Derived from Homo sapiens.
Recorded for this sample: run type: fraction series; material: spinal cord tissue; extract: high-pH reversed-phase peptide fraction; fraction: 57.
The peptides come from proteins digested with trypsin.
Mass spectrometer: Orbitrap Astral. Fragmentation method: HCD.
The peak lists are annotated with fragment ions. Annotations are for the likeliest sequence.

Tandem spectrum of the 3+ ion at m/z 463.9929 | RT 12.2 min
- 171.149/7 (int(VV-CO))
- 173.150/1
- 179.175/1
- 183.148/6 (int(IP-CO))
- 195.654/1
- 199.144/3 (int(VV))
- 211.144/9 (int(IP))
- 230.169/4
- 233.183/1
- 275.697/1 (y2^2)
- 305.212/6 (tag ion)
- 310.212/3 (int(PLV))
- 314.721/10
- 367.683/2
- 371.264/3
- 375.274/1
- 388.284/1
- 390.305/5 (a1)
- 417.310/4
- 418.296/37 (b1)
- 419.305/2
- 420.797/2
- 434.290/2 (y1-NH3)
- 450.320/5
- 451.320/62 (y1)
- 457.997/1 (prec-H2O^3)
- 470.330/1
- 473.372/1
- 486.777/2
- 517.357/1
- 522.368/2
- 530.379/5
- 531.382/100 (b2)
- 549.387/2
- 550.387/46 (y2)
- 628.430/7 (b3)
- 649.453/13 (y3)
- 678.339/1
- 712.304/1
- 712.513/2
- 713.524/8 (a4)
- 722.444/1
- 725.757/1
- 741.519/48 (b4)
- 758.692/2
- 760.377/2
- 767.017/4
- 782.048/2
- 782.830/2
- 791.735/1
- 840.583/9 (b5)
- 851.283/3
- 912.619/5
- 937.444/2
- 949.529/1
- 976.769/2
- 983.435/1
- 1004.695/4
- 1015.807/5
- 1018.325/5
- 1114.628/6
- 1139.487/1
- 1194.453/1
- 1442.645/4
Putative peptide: (tmtpro)-IIPLVVK(tmtpro)
Posterior probability: 0.85
Lower-ranked matches: (tmtpro)-LIPLVVK(tmtpro) [0.10]
Modified residues: a TMTpro tag on the N-terminus and a TMTpro tag on K7 | Precursor error: -3.4 ppm | Matched intensity: 76% | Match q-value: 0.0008 | Precursor neutral mass: 1388.957 Da